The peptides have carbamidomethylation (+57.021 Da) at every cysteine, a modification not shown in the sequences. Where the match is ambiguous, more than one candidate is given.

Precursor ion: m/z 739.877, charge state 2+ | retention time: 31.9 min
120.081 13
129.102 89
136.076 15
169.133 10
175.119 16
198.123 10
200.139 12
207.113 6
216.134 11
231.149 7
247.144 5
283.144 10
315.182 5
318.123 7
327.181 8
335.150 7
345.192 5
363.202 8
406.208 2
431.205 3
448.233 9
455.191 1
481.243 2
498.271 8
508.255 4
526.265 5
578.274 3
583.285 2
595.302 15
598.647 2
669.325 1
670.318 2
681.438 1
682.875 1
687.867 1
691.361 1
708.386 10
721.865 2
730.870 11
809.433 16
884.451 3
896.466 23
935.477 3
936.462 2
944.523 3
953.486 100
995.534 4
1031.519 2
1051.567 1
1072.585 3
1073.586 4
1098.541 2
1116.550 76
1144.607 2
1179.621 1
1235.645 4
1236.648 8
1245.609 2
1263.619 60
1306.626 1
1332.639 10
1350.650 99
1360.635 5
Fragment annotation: y1 175.12; y2 335.15; y3 448.23; y4 595.30; y5 708.39; y6 809.43; y7 896.47; y8 953.49; y9 1116.55; y10 1263.62; y11 1350.65; b2 216.13; b3 363.20; b4 526.27; b5 583.29; b6 670.32; b8 884.45; b9 1031.52; b10 1144.61; y2-NH3 318.12; y3-NH3 431.21; y4-NH3 578.27; y5-NH3 691.36; y8-H2O 935.48; y8-NH3 936.46; y9-H2O 1098.54; y10-H2O 1245.61; y11-H2O 1332.64; b2-H2O 198.12; b3-H2O 345.19; b4-H2O 508.26; a4 498.27; precursor-H2O++ 730.87; internal SFYG 455.19; immonium F 120.08; immonium Y 136.08
Likeliest peptide: KSFYGSTLFLCR [high, 99%]
Modified residues: only the fixed ones | Calculated mass: 1477.7388 Da | Matched intensity: 74% | From protein: Fatty acid synthase (FASN, P49327) | Location: 1393-1404 | Species: Homo sapiens | Precursor neutral mass: 1477.739 Da | Order not fixed by the main ion series: none

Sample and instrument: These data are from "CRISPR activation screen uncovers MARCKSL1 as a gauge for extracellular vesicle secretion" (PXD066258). The origin of the sample is Homo sapiens. The protease used was trypsin. MS2 fragmentation method: HCD.